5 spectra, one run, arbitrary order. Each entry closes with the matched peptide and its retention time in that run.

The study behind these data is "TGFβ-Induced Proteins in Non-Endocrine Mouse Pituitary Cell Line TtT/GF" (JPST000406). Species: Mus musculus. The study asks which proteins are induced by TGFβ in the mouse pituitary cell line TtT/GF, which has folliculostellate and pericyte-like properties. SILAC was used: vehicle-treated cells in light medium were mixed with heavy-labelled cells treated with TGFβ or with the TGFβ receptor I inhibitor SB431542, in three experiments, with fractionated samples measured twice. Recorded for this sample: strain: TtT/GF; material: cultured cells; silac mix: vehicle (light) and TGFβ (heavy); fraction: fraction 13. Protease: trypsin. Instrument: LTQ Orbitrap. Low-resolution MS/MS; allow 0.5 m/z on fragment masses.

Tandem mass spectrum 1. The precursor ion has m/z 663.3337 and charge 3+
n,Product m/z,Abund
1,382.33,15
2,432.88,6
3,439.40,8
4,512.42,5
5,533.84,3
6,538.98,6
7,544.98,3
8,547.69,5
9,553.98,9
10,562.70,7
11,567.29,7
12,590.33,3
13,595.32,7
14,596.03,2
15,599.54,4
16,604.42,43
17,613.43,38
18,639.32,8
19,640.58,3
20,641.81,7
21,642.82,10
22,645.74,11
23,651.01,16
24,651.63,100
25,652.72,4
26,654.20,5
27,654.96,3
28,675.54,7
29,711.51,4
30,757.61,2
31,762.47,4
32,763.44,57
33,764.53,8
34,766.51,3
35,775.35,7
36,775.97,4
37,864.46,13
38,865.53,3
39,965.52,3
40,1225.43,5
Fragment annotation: 382.33 = y3 or y7^2+; 432.88 = y8^2+; 439.40 = y4; 512.42 = b10^2+; 533.84 = y10^2+; 553.98 = b11-H2O^2+; 562.70 = b11^2+; 567.29 = y5; 604.42 = b12-H2O^2+; 613.43 = b12^2+; 639.32 = b6; 675.54 = y13^2+; 711.51 = b14^2+; 763.44 = y7; 764.53 = y7 isotope; 766.51 = b15-H2O^2+; 864.46 = y8; 865.53 = y8 isotope; 965.52 = y9
Peptide call: SHVLAMPGETTTPVQGSNR[+6.0201], 99%
Recorded at 42.3 min

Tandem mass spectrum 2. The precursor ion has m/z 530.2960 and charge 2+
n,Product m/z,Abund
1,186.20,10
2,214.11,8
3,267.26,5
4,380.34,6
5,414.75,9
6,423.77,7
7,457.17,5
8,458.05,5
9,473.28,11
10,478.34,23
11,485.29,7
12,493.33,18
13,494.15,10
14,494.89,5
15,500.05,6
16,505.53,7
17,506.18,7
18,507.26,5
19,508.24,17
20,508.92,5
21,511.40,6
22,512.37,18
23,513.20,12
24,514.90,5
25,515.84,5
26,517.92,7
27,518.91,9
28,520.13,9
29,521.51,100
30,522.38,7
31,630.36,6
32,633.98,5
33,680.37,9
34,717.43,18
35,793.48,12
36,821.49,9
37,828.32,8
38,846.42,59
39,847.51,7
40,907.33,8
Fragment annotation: 186.20 = a2; 214.11 = b2; 267.26 = y2; 380.34 = y3; 414.75 = y7-H2O^2+; 423.77 = y7^2+; 473.28 = y8^2+; 493.33 = y4; 521.51 = prec-H2O^2+; 630.36 = y5; 680.37 = b6; 717.43 = y6; 793.48 = b7; 846.42 = y7; 847.51 = y7 isotope; 907.33 = b8
Peptide call: NVESHLLNK[+6.0201], 99%
Recorded at 31.2 min

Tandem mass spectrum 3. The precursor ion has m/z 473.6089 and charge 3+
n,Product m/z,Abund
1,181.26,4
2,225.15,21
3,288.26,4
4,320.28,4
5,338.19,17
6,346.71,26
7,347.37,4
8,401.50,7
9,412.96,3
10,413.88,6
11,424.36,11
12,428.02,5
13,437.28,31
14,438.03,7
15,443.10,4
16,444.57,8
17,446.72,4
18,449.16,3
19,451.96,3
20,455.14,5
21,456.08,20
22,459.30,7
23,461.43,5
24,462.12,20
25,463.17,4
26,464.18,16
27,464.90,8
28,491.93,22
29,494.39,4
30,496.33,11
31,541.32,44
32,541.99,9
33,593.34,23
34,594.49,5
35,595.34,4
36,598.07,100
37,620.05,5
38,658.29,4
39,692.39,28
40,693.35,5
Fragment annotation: 181.26 = y1; 225.15 = b2; 320.28 = b3-H2O; 338.19 = b3; 346.71 = y6^2+; 412.96 = b8^2+; 437.28 = b4; 462.12 = b9^2+; 491.93 = y9^2+; 494.39 = b5; 496.33 = y4; 541.32 = y10^2+; 593.34 = b6; 594.49 = b6 isotope; 598.07 = y11^2+; 620.05 = b12^2+; 692.39 = y6; 693.35 = y6 isotope
Peptide call: SHLVGVK[+6.0201]PVEADR[+6.0201], 99%
Recorded at 29.7 min

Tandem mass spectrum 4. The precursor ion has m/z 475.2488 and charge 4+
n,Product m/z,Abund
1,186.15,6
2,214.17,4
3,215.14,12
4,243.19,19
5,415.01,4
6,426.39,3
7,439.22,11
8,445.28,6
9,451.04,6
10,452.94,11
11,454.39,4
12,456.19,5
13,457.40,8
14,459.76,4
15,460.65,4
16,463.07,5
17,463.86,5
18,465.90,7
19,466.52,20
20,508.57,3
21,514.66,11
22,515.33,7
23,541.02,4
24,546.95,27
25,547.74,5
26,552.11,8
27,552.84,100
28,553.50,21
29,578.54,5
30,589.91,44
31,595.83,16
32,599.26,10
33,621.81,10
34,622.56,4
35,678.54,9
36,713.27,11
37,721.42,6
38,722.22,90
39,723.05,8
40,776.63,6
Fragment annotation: 215.14 = a2; 243.19 = b2; 439.22 = b4-NH3; 452.94 = y11^3+; 456.19 = b4; 514.66 = y13^3+; 578.54 = y9^2+; 589.91 = y15-H2O^3+; 595.83 = y15^3+; 621.81 = y10^2+; 678.54 = y11^2+; 722.22 = y12^2+
Peptide call: LENVSLSHQLTETQHR[+6.0201], 99%
Recorded at 39.2 min

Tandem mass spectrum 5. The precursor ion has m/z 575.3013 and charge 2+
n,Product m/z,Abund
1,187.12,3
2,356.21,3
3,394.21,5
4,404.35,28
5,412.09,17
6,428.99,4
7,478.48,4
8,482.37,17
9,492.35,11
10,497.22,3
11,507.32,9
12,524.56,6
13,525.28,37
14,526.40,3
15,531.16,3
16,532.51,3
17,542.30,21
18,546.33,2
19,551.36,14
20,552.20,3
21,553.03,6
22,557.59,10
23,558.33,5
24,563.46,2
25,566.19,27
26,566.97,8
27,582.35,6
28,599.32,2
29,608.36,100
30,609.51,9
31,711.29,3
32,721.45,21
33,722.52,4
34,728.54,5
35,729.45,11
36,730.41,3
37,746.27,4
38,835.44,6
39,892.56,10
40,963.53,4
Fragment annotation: 187.12 = b2; 404.35 = y4; 412.09 = b5-NH3; 482.37 = y10^2+; 525.28 = b6-NH3; 526.40 = b6-NH3 isotope; 542.30 = b6; 551.36 = y5; 552.20 = y5 isotope; 566.19 = prec-H2O^2+; 582.35 = b7-NH3; 599.32 = b7; 608.36 = y6; 609.51 = y6 isotope; 721.45 = y7; 722.52 = y7 isotope; 729.45 = b8-NH3; 730.41 = b8-NH3 isotope; 746.27 = b8; 835.44 = y8; 892.56 = y9; 963.53 = y10
Peptide call: GEAGNIGFPGPK[+6.0201], 99%
Recorded at 44.6 min